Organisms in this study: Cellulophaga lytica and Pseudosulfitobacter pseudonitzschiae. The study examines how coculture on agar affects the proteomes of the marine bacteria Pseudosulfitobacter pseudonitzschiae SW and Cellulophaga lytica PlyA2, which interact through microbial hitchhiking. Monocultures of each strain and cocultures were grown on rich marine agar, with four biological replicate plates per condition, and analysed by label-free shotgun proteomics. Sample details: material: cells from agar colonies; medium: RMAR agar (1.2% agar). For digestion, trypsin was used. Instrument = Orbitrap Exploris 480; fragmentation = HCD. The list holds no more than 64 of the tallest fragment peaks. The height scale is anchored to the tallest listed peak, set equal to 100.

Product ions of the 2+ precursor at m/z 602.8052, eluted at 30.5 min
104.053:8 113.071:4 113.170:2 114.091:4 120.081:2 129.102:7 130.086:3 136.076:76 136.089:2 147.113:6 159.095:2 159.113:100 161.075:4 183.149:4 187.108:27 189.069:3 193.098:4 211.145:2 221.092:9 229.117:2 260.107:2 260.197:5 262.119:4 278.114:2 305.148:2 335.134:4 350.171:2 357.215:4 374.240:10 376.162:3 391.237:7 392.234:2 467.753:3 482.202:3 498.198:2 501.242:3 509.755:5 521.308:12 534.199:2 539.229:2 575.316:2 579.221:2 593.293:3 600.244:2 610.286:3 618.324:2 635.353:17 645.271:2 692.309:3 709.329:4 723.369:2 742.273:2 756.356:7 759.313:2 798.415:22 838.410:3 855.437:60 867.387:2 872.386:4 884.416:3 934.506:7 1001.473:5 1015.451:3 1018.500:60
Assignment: SVYGYNFNLK [0.99]
PTMs: none
Elemental formula: C57H81N13O16
Calculated mass: 1203.5924 Da
Error: +2.8 ppm
Intensity explained: 82%
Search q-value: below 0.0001
Source protein: Cys/Met metabolism pyridoxal-phosphate-dependent protein (Celly_3067, F0RDE2)
Location: 137-146
Residues the ladder does not order: S1-V2
Peak labels: F immonium (120.08), y1-H2O (129.10), y1-NH3 (130.09), Y immonium (136.08), y1 (147.11), a2 (159.11), b2 (187.11), int. YG-CO (193.10), int. YG (221.09), y2 (260.20), int. NF (262.12), int. YN (278.11), int. GYN (335.13), b3 (350.17), y3-NH3 (357.22), y3 (374.24), int. NFN (376.16), int. GYNF (482.20), int. YGYN (498.20), y8-NH3 2+ (501.24), y8 2+ (509.76), y4 (521.31), int. YNFN (539.23), y5-NH3 (618.32), y5 (635.35), y6 (798.42), y7-NH3 (838.41), y7 (855.44), y8-NH3 (1001.47), y8 (1018.50)